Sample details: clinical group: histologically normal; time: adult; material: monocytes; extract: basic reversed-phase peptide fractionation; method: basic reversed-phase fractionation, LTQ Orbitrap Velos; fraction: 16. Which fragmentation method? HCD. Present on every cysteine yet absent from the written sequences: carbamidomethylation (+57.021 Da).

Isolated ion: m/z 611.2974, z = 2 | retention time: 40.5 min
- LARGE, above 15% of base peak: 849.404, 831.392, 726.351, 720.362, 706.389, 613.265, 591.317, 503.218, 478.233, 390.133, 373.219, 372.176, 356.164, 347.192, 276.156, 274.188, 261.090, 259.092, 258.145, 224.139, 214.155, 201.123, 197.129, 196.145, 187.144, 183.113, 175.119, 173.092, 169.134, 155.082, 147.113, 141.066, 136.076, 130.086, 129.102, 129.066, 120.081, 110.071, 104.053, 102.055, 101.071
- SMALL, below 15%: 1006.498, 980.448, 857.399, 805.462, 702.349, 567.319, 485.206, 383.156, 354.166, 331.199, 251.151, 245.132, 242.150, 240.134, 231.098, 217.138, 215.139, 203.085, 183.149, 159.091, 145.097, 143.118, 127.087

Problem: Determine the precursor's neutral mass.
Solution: The m/z less the proton mass (1.00728), all multiplied by 2, is 1220.580 Da.

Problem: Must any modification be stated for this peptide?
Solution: No, none.

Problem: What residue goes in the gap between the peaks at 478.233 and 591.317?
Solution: The observed gap, 113.084, agrees with the residue mass of leucine or isoleucine (L/I), 113.084.

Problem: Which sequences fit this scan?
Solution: QLMEEIMAEK - firm

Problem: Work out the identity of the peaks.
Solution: a1 (101.071), immonium E (102.055), immonium M (104.053), y1-H2O (129.102), y1-NH3 (130.086), y1 (147.113), internal MA (203.085), a2 (214.155), internal LM-CO (217.138), b2-H2O (224.139), internal EE-CO (231.098), b2 (242.150), internal LM (245.132), y2-H2O (258.145), internal EE (259.092), internal ME (261.090), y2 (276.156), y3 (347.192), internal EEI-H2O (354.166), b3-NH3 (356.164), internal EEI (372.176), internal MEE (390.133), y4 (478.233), b4-NH3 (485.206), internal LMEE (503.218), y5 (591.317), b5-H2O (613.265), y6-H2O (702.349), y6 (720.362), b6-H2O (726.351), y7-H2O (831.392), y7 (849.404), y8 (980.448)

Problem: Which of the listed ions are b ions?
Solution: b2.

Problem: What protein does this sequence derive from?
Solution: Probable ATP-dependent RNA helicase DDX17 (DDX17, Q92841), residues 408 to 417.

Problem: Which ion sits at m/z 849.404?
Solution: m/z 849.404, ion y7, the last 7 residues (EEIMAEK), charge 1+.